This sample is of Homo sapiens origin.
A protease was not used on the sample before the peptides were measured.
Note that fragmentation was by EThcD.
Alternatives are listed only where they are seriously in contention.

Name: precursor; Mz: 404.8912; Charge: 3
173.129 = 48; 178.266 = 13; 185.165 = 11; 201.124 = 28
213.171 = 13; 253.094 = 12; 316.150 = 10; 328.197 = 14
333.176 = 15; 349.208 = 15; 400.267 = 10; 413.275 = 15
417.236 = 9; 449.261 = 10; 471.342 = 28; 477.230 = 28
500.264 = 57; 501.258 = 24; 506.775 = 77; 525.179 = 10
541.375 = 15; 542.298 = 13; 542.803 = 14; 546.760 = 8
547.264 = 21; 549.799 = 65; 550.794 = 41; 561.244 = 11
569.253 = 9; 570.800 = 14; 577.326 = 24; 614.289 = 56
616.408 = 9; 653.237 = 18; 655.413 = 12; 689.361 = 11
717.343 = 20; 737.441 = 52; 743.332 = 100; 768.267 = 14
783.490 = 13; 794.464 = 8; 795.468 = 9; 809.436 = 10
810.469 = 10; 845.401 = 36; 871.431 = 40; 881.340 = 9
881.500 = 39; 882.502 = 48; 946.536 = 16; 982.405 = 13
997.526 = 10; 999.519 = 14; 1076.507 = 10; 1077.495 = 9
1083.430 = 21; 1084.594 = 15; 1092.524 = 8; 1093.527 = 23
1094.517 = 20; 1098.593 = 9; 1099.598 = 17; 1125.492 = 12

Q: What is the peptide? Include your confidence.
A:
1. SLDSGHEKKVI, near certain, 99%

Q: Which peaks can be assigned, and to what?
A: a2 (173.129), b2 (201.124), b3 (316.150), c3 (333.176), y8++ (449.261), z4 (471.342), c5 (477.230), c9++ (500.264), y9++ (506.775), c10++ (549.799), c6 (614.289), y5 (616.408), z6 (737.441), c7 (743.332), z7 (794.464), z7+H (795.468), c8 (871.431), z8 (881.500), z8+H (882.502), z9+H (997.526), c9 (999.519), c10 (1098.593)

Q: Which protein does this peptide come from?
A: High affinity immunoglobulin gamma Fc receptor I (FCGR1A, P12314), residues 328 to 338; number of other genes with the same peptide: 1.